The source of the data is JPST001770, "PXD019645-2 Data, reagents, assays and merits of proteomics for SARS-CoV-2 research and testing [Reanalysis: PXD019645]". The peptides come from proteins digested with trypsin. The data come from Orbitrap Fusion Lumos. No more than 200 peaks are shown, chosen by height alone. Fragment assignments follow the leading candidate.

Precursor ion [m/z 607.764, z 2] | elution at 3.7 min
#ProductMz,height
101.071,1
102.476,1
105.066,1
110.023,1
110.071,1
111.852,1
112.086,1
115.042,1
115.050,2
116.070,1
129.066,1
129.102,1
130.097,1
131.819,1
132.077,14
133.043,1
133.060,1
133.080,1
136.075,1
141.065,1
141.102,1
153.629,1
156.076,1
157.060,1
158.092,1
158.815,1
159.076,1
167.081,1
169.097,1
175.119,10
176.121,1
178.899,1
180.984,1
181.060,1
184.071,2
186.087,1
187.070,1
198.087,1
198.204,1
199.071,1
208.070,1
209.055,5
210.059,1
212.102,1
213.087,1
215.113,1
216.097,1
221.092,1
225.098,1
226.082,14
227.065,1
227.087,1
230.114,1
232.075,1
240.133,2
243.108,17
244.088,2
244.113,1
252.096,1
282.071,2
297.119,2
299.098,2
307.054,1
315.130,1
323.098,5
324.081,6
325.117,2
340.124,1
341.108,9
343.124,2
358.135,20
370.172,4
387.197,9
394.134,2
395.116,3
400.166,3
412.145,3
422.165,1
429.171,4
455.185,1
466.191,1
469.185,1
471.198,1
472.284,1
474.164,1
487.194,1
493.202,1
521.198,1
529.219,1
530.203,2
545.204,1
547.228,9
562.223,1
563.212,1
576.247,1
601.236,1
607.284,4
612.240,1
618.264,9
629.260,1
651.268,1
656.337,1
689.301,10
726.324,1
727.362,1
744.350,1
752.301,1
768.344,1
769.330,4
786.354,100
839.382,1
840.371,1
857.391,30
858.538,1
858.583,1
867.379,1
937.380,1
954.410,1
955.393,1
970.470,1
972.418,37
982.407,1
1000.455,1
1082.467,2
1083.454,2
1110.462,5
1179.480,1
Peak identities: y(1) at 175.119 | y(3) at 387.197 | y(4) at 547.228 | y(5) at 618.264 | y(6) at 689.301 | y(7) at 786.354 | y(8) at 857.391 | y(9) at 972.418 | b(2) at 243.108 | b(3) at 358.135 | b(4) at 429.171 | y(1)-17 at 158.092 | y(3)-17 at 370.172 | y(4)-18 at 529.219 | y(4)-17 at 530.203 | y(5)-17 at 601.236 | y(7)-18 at 768.344 | y(7)-17 at 769.330 | y(8)-18 at 839.382 | y(8)-17 at 840.371 | y(9)-18 at 954.410 | y(9)-17 at 955.393 | y(10)-18 at 1082.467 | y(10)-17 at 1083.454 | b(2)-18 at 225.098 | b(2)-17 at 226.082 | b(3)-18 at 340.124 | b(3)-17 at 341.108 | b(4)-17 at 412.145 | b(7)-17 at 651.268 | a(2) at 215.113 | internal AP-28 at 141.102 | internal DA-28 at 159.076 | internal AP at 169.097 | internal DA at 187.070 | internal PD at 213.087 | internal AC[Carbamidomethyl] at 232.075 | internal APA at 240.133 | internal QDA at 315.130 | internal PAAC[Carbamidomethyl] at 400.166 | internal PAAC[Carbamidomethyl]PD at 612.240 | Imm-Q at 101.071 | Imm-R-17 at 112.086 | Imm-C(cam) at 133.043 | y(1) isotope at 176.121 | b(2)-17 isotope at 227.087 | b(2) isotope at 244.113
Peptide matches:
1. NQDAPAAC[Carbamidomethyl]PDR, 0.99
Mods: carbamidomethylation on C8
Chemical formula: C47H75N17O19S
Theoretical neutral mass: 1213.5146 Da
Bond coverage: 8 of 10
Order not shown by the fragments: N1-Q2, P9-D10